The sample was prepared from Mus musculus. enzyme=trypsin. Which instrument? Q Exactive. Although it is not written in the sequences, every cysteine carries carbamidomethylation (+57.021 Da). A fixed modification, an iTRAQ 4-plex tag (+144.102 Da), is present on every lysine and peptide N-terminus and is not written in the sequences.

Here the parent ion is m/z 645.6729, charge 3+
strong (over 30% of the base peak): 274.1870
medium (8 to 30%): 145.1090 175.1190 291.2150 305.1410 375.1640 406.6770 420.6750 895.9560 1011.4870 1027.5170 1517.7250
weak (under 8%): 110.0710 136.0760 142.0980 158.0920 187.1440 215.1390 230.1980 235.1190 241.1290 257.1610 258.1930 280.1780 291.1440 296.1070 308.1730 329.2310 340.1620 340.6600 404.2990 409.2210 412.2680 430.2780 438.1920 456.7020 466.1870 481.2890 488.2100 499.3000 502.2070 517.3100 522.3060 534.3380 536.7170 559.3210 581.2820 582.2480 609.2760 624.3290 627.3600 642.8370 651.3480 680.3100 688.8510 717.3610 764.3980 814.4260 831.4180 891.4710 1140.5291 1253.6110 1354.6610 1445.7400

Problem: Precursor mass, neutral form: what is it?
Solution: 1933.997 Da, calculated as (m/z − 1.00728) × 3.

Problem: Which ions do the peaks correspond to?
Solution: imm Y 136.0760 | intact tag 145.1090 | y1-NH3 158.0920 | y1 175.1190 | int TL-CO 187.1440 | int TL 215.1390 | y2-NH3 257.1610 | y2 274.1870 | a1 280.1780 | b1 308.1730 | int PNQ 340.1620 | b2 409.2210 | b3 522.3060 | y5 559.3210 | b9++ 624.3290 | y11++ 642.8370 | b4 651.3480 | b10++ 688.8510 | b11++ 717.3610 | y14++ 814.4260 | b13++ 831.4180 | b6-NH3 891.4710 | y9 1027.5170

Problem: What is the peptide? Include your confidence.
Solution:
- YTLETRPNQEGIDVR | 99%